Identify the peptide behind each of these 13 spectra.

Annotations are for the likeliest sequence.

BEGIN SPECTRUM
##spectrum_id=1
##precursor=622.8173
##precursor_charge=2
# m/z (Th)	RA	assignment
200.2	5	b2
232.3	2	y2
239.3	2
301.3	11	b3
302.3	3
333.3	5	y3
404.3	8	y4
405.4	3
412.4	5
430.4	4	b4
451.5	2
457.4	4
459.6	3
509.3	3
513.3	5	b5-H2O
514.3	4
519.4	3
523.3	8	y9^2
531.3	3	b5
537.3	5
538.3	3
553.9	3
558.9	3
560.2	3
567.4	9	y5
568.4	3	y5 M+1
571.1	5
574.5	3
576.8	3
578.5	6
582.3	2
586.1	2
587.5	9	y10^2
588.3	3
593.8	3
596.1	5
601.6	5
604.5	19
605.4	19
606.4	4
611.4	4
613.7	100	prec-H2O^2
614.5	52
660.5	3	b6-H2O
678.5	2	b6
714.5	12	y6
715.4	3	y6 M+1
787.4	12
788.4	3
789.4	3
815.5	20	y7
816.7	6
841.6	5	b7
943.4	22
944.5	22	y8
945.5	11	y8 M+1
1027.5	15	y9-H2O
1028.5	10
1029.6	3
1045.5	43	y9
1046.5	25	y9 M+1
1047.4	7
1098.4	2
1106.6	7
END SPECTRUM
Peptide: AKTETFYATGR, 0.99

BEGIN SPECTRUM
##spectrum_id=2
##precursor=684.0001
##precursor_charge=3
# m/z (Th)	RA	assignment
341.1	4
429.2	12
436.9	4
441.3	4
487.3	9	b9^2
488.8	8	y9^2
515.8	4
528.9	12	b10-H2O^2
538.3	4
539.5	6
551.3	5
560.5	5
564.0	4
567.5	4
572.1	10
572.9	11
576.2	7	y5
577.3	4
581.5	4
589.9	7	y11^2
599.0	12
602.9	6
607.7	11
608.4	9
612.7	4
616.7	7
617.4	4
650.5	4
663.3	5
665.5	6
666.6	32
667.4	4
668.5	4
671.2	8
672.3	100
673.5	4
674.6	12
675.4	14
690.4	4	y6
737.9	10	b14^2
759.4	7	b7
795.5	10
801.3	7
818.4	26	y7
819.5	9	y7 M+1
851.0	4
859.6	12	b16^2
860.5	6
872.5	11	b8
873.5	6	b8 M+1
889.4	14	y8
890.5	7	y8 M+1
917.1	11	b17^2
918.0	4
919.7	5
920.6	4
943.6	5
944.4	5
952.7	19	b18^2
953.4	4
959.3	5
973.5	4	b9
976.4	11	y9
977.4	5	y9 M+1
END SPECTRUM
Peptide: VRGM[Oxidation]DIAITTSAQNNEDAK, 0.99

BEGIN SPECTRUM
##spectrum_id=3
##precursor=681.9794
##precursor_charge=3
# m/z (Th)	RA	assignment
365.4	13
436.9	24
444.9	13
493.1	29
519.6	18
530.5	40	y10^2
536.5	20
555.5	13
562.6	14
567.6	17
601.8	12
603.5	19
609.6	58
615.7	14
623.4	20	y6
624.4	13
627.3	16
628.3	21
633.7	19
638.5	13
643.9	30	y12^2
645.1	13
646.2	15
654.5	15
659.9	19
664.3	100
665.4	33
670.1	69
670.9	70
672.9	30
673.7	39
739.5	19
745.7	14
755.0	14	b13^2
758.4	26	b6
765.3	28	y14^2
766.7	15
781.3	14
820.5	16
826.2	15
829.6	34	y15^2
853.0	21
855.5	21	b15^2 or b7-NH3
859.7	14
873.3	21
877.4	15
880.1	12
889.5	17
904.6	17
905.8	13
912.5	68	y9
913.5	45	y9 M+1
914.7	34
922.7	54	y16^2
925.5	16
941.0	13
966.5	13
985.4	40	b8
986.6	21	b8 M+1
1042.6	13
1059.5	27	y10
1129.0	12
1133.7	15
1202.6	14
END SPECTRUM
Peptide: SLWENQNLFSSDSNSTSK, 0.90

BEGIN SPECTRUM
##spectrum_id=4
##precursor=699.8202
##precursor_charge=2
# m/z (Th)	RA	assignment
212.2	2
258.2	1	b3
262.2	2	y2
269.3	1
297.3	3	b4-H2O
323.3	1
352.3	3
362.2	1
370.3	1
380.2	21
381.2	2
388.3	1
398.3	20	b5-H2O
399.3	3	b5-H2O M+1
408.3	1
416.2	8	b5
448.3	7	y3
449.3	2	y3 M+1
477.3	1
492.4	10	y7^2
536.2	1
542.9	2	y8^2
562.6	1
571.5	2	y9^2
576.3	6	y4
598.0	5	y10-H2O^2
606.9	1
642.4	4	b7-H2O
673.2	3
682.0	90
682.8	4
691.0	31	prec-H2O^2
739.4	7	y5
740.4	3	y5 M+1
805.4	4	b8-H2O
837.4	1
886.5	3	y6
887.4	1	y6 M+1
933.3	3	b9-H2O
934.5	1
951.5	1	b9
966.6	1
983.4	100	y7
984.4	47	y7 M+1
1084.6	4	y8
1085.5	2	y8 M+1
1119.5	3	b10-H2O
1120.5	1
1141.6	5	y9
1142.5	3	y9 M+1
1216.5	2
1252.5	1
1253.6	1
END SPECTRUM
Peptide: EGAGTPFYQWDK, 0.99

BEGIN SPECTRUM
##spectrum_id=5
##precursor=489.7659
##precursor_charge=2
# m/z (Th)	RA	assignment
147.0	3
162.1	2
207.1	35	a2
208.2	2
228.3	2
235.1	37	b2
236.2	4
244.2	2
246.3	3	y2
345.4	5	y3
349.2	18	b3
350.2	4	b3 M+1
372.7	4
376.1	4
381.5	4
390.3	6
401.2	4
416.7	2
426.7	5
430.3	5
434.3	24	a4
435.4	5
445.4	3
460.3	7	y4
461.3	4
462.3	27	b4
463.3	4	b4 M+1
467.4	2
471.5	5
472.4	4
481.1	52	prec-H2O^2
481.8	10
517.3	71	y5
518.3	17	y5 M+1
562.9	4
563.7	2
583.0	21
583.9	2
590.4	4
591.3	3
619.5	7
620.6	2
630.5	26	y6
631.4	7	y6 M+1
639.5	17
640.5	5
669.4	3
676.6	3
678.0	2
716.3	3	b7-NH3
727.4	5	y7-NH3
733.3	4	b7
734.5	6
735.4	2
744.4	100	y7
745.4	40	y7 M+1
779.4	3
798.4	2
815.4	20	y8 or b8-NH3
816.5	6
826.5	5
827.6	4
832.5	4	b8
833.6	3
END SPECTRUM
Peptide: YANIGDVVK, 0.99

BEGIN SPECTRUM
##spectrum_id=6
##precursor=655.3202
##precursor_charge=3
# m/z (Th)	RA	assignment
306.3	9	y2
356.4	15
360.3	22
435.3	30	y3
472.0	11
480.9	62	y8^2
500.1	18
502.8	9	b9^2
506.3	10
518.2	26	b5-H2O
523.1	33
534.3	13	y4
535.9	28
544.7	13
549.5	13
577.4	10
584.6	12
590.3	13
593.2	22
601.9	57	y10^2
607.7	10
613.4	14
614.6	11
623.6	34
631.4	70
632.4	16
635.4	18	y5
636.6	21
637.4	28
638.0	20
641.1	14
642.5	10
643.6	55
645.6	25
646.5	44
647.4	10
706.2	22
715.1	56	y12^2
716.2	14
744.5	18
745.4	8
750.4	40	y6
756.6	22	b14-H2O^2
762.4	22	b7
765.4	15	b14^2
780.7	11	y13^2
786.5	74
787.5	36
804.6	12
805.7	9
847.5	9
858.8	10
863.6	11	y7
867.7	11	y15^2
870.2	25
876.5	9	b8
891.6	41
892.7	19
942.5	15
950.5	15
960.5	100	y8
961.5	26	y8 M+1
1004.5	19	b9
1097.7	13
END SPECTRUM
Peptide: ETSSMIINQPLDTVEMR, 0.99

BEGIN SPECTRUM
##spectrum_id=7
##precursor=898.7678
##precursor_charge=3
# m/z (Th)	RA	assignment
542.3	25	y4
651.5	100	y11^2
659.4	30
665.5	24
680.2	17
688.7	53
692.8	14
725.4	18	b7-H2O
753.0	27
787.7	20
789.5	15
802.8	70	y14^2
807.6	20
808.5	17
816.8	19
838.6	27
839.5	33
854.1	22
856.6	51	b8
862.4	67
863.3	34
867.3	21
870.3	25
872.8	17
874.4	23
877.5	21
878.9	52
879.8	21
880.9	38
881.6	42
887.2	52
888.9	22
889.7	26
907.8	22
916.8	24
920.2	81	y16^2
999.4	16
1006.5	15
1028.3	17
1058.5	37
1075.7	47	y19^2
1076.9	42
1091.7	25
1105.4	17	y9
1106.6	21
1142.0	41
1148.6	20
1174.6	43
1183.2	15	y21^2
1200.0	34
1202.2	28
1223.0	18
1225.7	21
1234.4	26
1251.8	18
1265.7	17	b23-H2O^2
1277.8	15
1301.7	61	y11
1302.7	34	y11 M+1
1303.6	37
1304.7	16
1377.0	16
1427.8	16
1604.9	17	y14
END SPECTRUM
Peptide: DLTNTPTISFTTTPVM[Oxidation]EGETFTFK, 0.90

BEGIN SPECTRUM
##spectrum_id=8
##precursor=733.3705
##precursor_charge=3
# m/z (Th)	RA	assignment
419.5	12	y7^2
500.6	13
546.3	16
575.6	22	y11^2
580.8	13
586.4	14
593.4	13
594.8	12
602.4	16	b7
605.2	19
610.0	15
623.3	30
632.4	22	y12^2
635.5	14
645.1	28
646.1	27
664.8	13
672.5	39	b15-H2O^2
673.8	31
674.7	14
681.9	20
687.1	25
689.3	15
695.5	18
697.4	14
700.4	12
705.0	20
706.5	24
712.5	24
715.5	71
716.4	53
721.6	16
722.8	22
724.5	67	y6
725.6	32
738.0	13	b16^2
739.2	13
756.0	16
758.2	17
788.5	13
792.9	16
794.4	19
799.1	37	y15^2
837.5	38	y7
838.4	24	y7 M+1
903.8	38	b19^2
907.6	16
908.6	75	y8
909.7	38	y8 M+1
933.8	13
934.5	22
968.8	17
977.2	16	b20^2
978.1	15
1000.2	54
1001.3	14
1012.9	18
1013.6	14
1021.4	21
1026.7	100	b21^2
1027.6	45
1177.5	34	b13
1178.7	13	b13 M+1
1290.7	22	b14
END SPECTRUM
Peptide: GVSASSIFDANAGIALDDTFVK, 0.90

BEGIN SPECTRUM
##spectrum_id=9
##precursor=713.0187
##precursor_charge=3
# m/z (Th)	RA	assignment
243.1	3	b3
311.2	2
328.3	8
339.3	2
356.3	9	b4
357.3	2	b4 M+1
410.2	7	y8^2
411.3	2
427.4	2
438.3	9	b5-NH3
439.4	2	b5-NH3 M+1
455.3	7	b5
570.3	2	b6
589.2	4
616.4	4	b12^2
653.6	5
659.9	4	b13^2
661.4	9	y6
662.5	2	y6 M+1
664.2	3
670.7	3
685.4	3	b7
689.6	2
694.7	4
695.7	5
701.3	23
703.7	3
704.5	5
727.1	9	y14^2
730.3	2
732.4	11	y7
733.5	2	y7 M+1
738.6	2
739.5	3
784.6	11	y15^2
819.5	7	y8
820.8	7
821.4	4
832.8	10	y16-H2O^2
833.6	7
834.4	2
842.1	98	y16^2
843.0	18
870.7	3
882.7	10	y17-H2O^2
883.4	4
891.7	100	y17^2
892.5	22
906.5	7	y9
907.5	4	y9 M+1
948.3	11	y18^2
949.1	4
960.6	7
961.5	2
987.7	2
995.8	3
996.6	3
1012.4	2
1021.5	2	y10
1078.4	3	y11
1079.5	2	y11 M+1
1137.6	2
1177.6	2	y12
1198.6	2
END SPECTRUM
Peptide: AGNLVDDFKVGDSSADNLTAK, 0.99

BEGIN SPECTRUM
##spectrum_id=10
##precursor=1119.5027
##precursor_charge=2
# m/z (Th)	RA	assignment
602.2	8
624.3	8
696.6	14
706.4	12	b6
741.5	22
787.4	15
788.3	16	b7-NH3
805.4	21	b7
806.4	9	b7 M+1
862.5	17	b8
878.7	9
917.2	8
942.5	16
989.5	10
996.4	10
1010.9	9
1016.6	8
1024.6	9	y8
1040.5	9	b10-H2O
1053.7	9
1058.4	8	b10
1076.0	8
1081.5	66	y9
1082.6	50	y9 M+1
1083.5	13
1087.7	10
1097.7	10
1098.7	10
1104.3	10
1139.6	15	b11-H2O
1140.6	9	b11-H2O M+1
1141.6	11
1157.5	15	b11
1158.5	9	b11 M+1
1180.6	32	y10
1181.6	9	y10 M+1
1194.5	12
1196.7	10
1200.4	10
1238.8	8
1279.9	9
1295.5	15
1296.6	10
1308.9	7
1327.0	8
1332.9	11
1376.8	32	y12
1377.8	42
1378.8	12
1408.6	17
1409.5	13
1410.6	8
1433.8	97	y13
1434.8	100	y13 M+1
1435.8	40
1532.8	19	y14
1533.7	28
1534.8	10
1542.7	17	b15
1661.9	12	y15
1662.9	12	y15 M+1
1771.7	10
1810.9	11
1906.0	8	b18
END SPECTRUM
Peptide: DM[Oxidation]GQEEVGPVVGEQASFEWK, 0.99

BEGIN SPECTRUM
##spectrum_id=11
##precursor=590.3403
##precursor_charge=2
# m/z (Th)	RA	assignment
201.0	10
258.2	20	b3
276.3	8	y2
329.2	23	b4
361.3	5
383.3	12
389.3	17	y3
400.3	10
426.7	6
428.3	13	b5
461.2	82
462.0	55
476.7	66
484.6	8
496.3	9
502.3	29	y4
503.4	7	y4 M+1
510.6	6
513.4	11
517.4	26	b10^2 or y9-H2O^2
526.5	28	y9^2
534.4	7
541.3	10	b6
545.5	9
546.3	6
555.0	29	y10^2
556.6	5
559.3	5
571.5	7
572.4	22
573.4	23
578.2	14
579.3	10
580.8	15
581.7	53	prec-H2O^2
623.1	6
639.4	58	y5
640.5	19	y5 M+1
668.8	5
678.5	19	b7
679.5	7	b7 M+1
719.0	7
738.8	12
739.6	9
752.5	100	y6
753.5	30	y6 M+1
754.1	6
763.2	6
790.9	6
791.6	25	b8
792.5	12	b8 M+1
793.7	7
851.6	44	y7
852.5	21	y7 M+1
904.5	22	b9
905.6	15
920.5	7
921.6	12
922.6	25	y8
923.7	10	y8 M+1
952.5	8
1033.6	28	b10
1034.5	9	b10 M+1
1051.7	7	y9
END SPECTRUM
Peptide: AGEAVLHLLEK, 0.99

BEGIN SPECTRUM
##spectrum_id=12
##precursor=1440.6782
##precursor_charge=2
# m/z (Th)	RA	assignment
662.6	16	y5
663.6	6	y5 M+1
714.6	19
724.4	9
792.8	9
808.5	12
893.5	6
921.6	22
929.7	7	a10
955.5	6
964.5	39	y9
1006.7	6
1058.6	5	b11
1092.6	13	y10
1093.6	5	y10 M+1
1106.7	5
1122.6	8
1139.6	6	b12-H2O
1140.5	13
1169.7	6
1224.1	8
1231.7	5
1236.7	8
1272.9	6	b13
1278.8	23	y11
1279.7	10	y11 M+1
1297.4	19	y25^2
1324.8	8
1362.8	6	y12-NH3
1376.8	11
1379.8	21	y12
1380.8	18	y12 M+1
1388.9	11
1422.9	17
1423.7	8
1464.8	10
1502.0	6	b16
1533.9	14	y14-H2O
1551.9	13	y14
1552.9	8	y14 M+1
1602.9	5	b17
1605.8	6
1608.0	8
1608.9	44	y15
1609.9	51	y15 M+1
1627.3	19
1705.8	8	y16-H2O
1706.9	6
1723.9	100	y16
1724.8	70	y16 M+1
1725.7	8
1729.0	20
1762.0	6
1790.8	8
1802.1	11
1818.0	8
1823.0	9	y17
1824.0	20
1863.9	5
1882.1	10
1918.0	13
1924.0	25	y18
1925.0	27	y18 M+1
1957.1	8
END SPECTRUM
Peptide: ESAGGVQNTLTVDGGDTWQGSGTSLWTR, 0.90

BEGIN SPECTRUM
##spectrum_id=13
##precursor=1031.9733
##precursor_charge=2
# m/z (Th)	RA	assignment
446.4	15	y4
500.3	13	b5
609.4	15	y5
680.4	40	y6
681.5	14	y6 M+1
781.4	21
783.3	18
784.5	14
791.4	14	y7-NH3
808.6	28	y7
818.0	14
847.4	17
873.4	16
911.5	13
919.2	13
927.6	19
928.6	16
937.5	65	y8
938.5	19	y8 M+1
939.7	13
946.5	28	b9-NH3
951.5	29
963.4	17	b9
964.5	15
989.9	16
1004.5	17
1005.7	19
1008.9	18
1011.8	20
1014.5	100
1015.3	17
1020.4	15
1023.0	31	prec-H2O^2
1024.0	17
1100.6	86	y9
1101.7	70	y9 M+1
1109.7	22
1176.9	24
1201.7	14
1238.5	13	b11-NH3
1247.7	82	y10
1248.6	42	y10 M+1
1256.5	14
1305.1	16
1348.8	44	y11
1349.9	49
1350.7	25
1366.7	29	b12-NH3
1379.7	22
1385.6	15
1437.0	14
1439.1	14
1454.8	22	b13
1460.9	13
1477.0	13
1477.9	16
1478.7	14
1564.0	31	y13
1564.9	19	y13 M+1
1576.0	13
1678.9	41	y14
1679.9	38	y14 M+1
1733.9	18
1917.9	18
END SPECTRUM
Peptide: NNGVDSQTFYEQAYDALK, 0.99

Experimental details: Species in the dataset: Bathymodiolus thermophilus and Bathymodiolus azoricus. The sample: material: gill tissue. Proteins were subjected to digestion with trypsin. Fragment m/z values are accurate only to about 0.5.